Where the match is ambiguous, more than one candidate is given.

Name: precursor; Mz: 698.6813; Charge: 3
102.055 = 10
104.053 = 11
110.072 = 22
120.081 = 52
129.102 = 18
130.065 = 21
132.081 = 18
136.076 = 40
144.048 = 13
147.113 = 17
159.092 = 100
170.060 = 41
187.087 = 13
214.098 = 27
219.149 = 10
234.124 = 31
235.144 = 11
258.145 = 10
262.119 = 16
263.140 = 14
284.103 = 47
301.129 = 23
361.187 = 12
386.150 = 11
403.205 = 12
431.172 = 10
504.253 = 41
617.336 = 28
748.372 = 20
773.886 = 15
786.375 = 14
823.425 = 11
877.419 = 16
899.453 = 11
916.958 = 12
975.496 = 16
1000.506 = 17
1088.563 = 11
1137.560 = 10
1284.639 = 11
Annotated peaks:
403.205,y3
504.253,y4
617.336,y5
748.372,y6
877.419,y7
916.958,y15(2+)
262.119,b2
975.496,b8
1088.563,b9
234.124,a2
102.055,immonium E
104.053,immonium M
120.081,immonium F
Ranking:
#1 NFSLRIDELEEMLTNNR: 99%
Chemical formula: C88H144N26O31S
Intensity explained: 33%
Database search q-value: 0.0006
Protein: NADH dehydrogenase [ubiquinone] iron-sulfur protein 2, mitochondrial (NDUFS2, A0ABI7XYQ6)
Location: 317-333
Species: Felis catus
Observed mass: 2093.022 Da
Stretches of unproven order: N1-F2, S3-E8, N15-R17

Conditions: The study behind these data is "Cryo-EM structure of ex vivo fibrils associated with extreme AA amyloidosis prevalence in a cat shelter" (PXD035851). organism=Felis catus. Kidney amyloid fibrils extracted by collagenase digestion, Tris-EDTA homogenisation and water extraction; urea/DTT solubilised, alkylated, trypsin digested, C18 cleanup; nanoLC C18 70 min gradient, Q Exactive positive mode, top-10 HCD DDA. Conditions of this sample: strain: domestic short hair; material: kidney; health: AA amyloidosis with renal failure; setting: animal shelter. Enzyme used for proteolysis: trypsin. The instrument in this experiment was Q Exactive; ions were fragmented by HCD.